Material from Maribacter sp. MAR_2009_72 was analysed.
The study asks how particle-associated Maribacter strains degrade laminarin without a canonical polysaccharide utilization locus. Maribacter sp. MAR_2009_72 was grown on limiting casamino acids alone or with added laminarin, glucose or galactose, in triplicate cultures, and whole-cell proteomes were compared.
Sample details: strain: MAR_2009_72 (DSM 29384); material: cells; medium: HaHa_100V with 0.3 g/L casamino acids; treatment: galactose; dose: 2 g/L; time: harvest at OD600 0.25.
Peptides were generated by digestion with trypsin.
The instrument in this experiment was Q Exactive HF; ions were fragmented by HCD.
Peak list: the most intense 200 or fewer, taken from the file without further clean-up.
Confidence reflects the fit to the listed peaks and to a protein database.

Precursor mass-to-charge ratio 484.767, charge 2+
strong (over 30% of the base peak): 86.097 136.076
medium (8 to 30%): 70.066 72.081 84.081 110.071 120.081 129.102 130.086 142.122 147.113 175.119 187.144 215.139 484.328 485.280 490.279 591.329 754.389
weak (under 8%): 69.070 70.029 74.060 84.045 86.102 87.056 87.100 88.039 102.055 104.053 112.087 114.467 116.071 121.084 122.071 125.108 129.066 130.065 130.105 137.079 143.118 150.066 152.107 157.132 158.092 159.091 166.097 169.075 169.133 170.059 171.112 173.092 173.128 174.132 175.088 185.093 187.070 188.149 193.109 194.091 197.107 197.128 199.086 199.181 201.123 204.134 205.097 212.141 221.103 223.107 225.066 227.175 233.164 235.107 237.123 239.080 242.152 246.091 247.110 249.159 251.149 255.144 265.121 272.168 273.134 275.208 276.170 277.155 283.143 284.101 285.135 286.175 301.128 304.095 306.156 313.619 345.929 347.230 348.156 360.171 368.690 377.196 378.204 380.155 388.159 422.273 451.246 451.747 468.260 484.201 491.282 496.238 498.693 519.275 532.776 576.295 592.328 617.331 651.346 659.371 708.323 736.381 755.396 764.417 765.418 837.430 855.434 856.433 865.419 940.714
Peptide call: LTYTLAMR [99%]
Modifications: none; Monoisotopic mass: 967.5161 Da; Cleavages seen: 7 of 7; Stretches of unproven order: none
Matched peaks: 86.097 = immonium L/I, 136.076 = immonium Y, 754.389 = y6, 187.144 = a2, 591.329 = y5, 215.139 = b2, 490.279 = y4, 175.119 = y1, 755.396 = y6 13C, 855.434 = y7, 74.060 = immonium T, 377.196 = y3, 104.053 = immonium M, 87.100 = immonium L/I 13C, 592.328 = y5 13C, 197.128 = b2-H2O, 736.381 = y6-H2O, 378.204 = b3, 491.282 = y4 13C, 306.156 = y2, 856.433 = y7 13C, 837.430 = y7-H2O, 188.149 = a2 13C, 112.087 = immonium R-NH3, 286.175 = internal TLA, 368.690 = y6-H2O 2+, 137.079 = immonium Y 13C, 158.092 = y1-NH3, 360.171 = y3-NH3